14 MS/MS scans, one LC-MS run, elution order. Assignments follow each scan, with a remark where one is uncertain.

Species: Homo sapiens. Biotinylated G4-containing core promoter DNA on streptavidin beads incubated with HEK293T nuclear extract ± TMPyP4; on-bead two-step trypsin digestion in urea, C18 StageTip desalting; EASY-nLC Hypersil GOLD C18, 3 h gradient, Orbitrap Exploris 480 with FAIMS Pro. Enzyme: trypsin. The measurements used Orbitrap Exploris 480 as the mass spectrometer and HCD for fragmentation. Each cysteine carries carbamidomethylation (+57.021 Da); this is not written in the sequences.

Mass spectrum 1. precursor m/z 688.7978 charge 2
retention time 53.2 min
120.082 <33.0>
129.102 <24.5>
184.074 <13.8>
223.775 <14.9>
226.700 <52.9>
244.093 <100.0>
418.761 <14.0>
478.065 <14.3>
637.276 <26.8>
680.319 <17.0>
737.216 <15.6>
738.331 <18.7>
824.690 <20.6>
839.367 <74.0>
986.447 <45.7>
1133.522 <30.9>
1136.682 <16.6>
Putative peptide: DQFFTTSSCAGR (probable)
Intensity explained: 62%
Bonds covered: 5 of 11
Order not shown by the fragments: D1-Q2, S7-R12
Labelled peaks: 637.276 (y6+); 738.331 (y7+); 839.367 (y8+); 986.447 (y9+); 1133.522 (y10+); 244.093 (b2+); 120.082 (immonium F)

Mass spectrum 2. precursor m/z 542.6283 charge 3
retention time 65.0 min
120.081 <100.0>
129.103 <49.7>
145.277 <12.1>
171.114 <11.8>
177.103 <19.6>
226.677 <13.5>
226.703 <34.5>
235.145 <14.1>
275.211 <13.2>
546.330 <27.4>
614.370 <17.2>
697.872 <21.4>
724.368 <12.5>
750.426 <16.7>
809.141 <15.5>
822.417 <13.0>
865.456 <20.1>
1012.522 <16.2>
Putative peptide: KFQPLFGDFAAEKK (probable)
Intensity explained: 57%
Bonds covered: 4 of 13
Order not shown by the fragments: K1-L5, G7-F9, A10-E12
Labelled peaks: 275.211 (y2+); 546.330 (y5+); 865.456 (y8+); 1012.522 (y9+); 614.370 (b5+); 129.103 (y1-H2O+); 120.081 (immonium F)

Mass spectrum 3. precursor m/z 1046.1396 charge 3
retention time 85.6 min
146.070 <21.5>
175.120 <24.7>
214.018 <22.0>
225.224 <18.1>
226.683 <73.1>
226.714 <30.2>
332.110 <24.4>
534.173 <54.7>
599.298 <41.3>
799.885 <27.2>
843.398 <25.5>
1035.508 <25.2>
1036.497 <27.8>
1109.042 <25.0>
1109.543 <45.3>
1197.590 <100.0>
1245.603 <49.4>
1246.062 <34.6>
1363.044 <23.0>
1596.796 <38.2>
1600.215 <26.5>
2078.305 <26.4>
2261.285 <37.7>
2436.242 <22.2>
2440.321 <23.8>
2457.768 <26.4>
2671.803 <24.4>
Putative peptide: SDSEDICLFTKDEPNSTPEKTEQFYR (probable)
Intensity explained: 49%
Bonds covered: 8 of 25
Order not shown by the fragments: S1-D5, C7-L8, T10-E13, P14-T17, P18-K20, T21-Y25
Labelled peaks: 175.120 (y1+); 843.398 (y6+); 1197.590 (y9+); 599.298 (y9++); 1596.796 (y13+); 1035.508 (y17++); 1109.042 (y18++); 1245.603 (y20++); 534.173 (b5+); 332.110 (int(DSE)); 1109.543 (y18++ M+1)

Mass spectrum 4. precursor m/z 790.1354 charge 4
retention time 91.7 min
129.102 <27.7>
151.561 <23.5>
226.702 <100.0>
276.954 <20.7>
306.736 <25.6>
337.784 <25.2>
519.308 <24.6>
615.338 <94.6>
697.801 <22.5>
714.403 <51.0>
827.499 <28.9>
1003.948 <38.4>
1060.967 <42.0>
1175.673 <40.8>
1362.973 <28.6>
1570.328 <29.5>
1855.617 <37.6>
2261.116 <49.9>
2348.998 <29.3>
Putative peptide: M[+15.9949]RLTEVQDDKEEEEEENPLLVPLEEK (possible)
Labelled peaks: 615.338 (y5+); 714.403 (y6+); 827.499 (y7+); 519.308 (y9++); 1003.948 (b16++); 1060.967 (b17++); 129.102 (y1-H2O+)

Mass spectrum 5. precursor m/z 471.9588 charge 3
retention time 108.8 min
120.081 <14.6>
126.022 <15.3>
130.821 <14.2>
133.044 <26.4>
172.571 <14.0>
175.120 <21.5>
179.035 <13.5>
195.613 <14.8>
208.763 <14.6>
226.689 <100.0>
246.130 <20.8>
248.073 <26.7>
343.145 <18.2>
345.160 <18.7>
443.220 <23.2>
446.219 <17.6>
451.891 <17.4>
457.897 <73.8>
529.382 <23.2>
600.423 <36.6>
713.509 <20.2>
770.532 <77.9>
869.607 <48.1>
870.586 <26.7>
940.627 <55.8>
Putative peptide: LSCLAVGLALLKR (confident)
Intensity explained: 50%
Bonds covered: 7 of 12
Order not shown by the fragments: L1-L4, L10-K12
Labelled peaks: 175.120 (y1+); 529.382 (y4+); 600.423 (y5+); 713.509 (y6+); 770.532 (y7+); 869.607 (y8+); 940.627 (y9+); 343.145 (b3-H2O+); 248.073 (int(SC)); 345.160 (int(CLA)); 133.044 (immonium C(cam))

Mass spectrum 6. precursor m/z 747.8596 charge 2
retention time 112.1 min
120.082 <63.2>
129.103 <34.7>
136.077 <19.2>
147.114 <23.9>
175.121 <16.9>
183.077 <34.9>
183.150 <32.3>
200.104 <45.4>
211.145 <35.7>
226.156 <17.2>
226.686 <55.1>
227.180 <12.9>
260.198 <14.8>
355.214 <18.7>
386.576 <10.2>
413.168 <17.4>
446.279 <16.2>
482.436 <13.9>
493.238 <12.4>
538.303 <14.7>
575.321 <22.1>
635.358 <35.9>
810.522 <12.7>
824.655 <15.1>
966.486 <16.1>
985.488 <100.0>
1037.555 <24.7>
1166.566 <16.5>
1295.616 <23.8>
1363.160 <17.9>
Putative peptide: AQEEADYIEWLK (confident)
Intensity explained: 34%
Bonds covered: 7 of 11
Order not shown by the fragments: A1-Q2, E4-A5, D6-I8
Labelled peaks: 147.114 (y1+); 260.198 (y2+); 446.279 (y3+); 575.321 (y4+); 966.486 (y7+); 1166.566 (y9+); 1295.616 (y10+); 200.104 (b2+); 129.103 (y1-H2O+); 183.077 (b2-NH3+); 136.077 (immonium Y)

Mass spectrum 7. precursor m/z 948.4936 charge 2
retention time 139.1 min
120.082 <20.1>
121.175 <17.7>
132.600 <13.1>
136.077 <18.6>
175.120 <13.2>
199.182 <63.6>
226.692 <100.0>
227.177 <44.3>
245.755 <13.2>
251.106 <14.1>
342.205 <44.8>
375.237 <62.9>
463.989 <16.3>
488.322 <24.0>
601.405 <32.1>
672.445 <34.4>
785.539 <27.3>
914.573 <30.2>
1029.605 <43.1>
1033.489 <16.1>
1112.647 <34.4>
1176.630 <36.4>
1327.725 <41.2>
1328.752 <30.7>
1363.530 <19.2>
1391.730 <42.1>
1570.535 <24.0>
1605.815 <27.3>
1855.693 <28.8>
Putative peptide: IIDYSQM[+15.9949]DELALLSLR (confident)
Intensity explained: 61%
Bonds covered: 11 of 15
Order not shown by the fragments: S5-Q6, E9-L10, S14-L15
Labelled peaks: 175.120 (y1+); 375.237 (y3+); 488.322 (y4+); 601.405 (y5+); 672.445 (y6+); 914.573 (y8+); 1029.605 (y9+); 1176.630 (y10+); 1391.730 (y12+); 227.177 (b2+); 342.205 (b3+); 1327.725 (y12-CH4SO+); 1605.815 (y14-CH4SO+); 199.182 (a2+); 251.106 (int(YS)); 136.077 (immonium Y)

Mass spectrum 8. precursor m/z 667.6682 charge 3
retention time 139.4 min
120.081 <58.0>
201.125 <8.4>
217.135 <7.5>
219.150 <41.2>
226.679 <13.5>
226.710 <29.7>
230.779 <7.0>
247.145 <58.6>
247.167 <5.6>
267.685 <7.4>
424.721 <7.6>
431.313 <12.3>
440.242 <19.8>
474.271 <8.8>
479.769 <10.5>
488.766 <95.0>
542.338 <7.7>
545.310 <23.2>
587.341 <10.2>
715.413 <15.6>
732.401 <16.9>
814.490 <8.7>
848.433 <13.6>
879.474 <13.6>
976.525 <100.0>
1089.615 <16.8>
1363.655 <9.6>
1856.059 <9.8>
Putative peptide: VTSIM[+15.9949]QFGCFVQLEGLR (probable)
Intensity explained: 18%
Bonds covered: 4 of 16
Order not shown by the fragments: V1-T2, S3-F10, Q12-L13, E14-R17
Labelled peaks: 474.271 (y4+); 715.413 (y6+); 814.490 (y7+); 201.125 (b2+); 848.433 (y14-H2O++); 120.081 (immonium F)

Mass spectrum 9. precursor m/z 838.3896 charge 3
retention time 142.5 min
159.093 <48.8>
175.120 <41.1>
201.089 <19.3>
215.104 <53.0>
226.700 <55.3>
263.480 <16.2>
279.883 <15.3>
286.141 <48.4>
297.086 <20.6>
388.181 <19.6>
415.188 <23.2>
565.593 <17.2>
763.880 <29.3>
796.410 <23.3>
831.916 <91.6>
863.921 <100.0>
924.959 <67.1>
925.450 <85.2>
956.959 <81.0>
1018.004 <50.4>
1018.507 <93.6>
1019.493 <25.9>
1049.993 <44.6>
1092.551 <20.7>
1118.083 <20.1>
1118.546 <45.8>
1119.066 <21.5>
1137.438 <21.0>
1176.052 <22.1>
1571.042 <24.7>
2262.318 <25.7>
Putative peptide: VDAEWWAETLRPYQSPFM[+15.9949]DR (probable)
Intensity explained: 61%
Bonds covered: 7 of 19
Order not shown by the fragments: V1-D2, A7-E8, T9-D19
Labelled peaks: 175.120 (y1+); 763.880 (y12++); 863.921 (y14++); 956.959 (y15++); 1049.993 (y16++); 215.104 (b2+); 286.141 (b3+); 415.188 (b4+); 831.916 (y14-CH4SO++); 924.959 (y15-CH4SO++); 1018.004 (y16-CH4SO++); 159.093 (immonium W); 1018.507 (y16-CH4SO++ M+1)

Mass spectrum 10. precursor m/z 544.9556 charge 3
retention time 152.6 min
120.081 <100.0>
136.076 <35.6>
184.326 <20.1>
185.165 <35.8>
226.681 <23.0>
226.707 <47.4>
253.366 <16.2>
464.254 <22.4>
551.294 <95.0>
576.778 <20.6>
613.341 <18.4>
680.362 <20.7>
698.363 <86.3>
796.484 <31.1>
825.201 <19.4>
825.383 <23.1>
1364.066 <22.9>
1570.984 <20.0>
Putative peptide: LVFAAYGNVFSAFAR (possible)
Labelled peaks: 464.254 (y4+); 551.294 (y5+); 698.363 (y6+); 680.362 (y6-H2O+); 185.165 (a2+); 120.081 (immonium F); 136.076 (immonium Y)

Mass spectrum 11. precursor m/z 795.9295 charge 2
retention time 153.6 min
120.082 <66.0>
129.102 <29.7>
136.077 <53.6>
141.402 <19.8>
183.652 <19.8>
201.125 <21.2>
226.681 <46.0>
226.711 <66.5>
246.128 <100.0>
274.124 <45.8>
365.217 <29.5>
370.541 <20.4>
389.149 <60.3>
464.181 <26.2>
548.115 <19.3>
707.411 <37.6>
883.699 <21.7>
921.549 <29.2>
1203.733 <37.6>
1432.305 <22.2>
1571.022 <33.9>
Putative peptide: CLDPALTIAASLAFK (probable)
Intensity explained: 52%
Bonds covered: 5 of 14
Order not shown by the fragments: C1-L2, P4-L6, T7-I8, A9-L12, A13-K15
Labelled peaks: 365.217 (y3+); 707.411 (y7+); 921.549 (y9+); 274.124 (b2+); 389.149 (b3+); 129.102 (y1-H2O+); 246.128 (a2+); 201.125 (int(SL)); 120.082 (immonium F)

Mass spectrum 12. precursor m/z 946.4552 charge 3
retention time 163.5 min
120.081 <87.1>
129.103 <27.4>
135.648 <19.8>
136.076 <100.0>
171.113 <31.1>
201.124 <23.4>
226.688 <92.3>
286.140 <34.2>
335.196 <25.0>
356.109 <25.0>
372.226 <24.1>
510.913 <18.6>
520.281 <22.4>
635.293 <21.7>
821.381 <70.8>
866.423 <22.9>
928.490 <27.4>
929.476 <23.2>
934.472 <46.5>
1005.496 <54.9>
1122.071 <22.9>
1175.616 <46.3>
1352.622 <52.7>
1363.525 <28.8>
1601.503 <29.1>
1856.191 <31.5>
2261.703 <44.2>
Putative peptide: VCEHLNLLEEDYFGLAIWDNATSK (probable)
Intensity explained: 58%
Bonds covered: 9 of 23
Order not shown by the fragments: V1-L7, L8-D11, Y12-F13, G14-L15, N20-A21, T22-K24
Labelled peaks: 335.196 (y3+); 520.281 (y5+); 635.293 (y6+); 821.381 (y7+); 934.472 (y8+); 1005.496 (y9+); 1175.616 (y11+); 866.423 (b7+); 1352.622 (b11+); 129.103 (y1-H2O+); 171.113 (int(GL)); 120.081 (immonium F); 136.076 (immonium Y)

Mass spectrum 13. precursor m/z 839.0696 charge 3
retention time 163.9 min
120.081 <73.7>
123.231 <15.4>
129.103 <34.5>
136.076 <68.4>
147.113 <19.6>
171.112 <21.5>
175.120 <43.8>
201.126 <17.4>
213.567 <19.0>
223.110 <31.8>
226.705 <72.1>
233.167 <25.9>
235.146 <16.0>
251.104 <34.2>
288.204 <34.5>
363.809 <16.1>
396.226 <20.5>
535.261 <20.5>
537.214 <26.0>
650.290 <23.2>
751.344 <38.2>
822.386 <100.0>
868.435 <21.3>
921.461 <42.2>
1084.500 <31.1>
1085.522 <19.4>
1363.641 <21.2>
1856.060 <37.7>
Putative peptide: SYVQGVTWDPLGQYVATLSCDR (probable)
Intensity explained: 55%
Bonds covered: 9 of 21
Order not shown by the fragments: S1-Y2, V3-G5, V6-W8, D9-Q13, Y14-V15, S19-D21
Labelled peaks: 175.120 (y1+); 537.214 (y4+); 650.290 (y5+); 751.344 (y6+); 822.386 (y7+); 1084.500 (y9+); 251.104 (b2+); 535.261 (b5+); 921.461 (b8+); 223.110 (a2+); 171.112 (int(LG)); 201.126 (int(VT)); 396.226 (int(PLGQ)); 136.076 (immonium Y)

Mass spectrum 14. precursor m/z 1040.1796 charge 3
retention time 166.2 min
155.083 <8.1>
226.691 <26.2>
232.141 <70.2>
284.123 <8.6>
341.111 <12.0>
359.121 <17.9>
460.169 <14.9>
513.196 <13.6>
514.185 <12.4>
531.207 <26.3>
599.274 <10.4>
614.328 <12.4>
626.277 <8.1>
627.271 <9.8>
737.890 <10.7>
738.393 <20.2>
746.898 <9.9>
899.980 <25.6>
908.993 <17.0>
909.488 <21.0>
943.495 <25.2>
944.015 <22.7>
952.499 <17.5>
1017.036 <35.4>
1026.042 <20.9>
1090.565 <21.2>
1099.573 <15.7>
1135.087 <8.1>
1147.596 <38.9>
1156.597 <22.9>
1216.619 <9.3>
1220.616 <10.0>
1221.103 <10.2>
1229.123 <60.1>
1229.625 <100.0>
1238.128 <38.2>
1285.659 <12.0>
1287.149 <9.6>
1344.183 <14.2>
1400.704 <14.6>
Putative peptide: ATENDIYNFFSPLNPM[+15.9949]RVHIEIGPDGR (probable)
Intensity explained: 86%
Bonds covered: 10 of 26
Order not shown by the fragments: A1-D5, P12-N14, P15-E21, I22-D25, G26-R27
Labelled peaks: 232.141 (y2+); 614.328 (y6+); 746.898 (y13++); 908.993 (y16++); 952.499 (y17++); 1026.042 (y18++); 1099.573 (y19++); 1156.597 (y20++); 1238.128 (y21++); 531.207 (b5+); 737.890 (y13-H2O++); 738.393 (y13-NH3++); 899.980 (y16-H2O++); 943.495 (y17-H2O++); 1017.036 (y18-H2O++); 1090.565 (y19-H2O++); 1147.596 (y20-H2O++); 1229.123 (y21-H2O++); 1229.625 (y21-NH3++); 1285.659 (y22-H2O++); 1400.704 (y24-NH3++); 155.083 (b2-H2O+); 284.123 (b3-H2O+); 513.196 (b5-H2O+); 514.185 (b5-NH3+); 626.277 (b6-H2O+); 627.271 (b6-NH3+); 341.111 (int(END-H2O)); 359.121 (int(END)); 460.169 (int(TEND)); 909.488 (y16++ M+1)